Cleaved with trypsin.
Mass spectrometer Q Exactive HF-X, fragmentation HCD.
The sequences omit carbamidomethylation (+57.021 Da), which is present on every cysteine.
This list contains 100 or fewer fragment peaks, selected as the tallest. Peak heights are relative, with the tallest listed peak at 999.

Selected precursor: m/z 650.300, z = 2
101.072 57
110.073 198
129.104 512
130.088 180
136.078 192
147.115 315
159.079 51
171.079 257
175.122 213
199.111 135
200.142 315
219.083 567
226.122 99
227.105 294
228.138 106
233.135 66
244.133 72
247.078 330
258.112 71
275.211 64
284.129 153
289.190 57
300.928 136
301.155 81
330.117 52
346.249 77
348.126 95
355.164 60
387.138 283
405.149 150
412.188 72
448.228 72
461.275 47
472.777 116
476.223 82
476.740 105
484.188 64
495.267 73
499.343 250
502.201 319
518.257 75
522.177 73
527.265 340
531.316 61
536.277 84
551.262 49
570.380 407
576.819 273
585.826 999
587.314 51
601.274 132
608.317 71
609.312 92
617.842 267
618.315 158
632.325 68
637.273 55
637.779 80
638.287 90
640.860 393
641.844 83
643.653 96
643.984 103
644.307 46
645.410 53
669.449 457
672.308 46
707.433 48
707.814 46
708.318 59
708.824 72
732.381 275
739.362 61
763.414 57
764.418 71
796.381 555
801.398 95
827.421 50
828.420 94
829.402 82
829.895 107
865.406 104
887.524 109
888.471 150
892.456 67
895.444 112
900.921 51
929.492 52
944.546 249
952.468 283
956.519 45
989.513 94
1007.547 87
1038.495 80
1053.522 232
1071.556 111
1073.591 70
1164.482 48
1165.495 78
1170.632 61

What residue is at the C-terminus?
Residue: lysine (K).

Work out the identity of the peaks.
147.115: y1
275.211: y2
346.249: y3
461.275: y4
608.317: y5
739.362: y6
796.381: y7
895.444: y8
448.228: y8++
952.468: y9
476.740: y9++
1053.522: y10
527.265: y10++
247.078: b2
348.126: b3
405.149: b4
129.104: y1-H2O
130.088: y1-NH3
732.381: y7-CH4SO
888.471: y9-CH4SO
495.267: y10-CH4SO++
518.257: y10-H2O++
330.117: b3-H2O
387.138: b4-H2O
219.083: a2

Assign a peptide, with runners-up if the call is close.
1. DMTGVGMM(+15.99)DAKK [good]
2. DMTGVGM(+15.99)MDAKK [speculative]
Positional isomers that this scan does not fully resolve.